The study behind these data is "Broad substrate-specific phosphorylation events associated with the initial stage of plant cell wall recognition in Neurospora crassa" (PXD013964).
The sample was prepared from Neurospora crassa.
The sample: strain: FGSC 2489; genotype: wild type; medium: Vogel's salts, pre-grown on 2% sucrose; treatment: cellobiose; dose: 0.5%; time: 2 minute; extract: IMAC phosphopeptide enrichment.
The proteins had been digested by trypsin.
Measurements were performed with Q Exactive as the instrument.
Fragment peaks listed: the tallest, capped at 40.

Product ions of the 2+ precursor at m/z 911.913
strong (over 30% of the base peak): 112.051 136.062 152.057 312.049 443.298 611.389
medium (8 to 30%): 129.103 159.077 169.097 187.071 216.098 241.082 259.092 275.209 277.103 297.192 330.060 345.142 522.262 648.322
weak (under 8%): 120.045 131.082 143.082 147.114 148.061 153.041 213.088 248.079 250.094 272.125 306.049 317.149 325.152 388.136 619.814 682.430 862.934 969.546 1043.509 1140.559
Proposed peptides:
  SAGEIS[Phospho]NDDTAAPAPAKK | 0.95
  SAGEISNDDT[Phospho]AAPAPAKK | 0.05
Same sequence; the site is what is uncertain.
Modified residues: phosphorylation on S6
Calculated mass: 1821.8146 Da
Explained intensity: 29%
Backbone bonds with an ion: 9 of 17
Protein match: DNA-directed RNA polymerase III subunit RPC6 (NCU00727, Q7SEF1)
Organism: Neurospora crassa
Measured neutral mass: 1821.811 Da
Stretches of unproven order: S1-A2, I5-D8, D9-A11, P13-A14, P15-A16
Annotation (first sequence): y1-H2O = 129.103; a2 = 131.082; y1 = 147.114; b2 = 159.077; b3 = 216.098; y2 = 275.209; int(PAK) = 297.192; a4 = 317.149; b4 = 345.142; y4 = 443.298; y6 = 611.389; y7 = 682.430; parent-H3PO4++ = 862.934; y10 = 969.546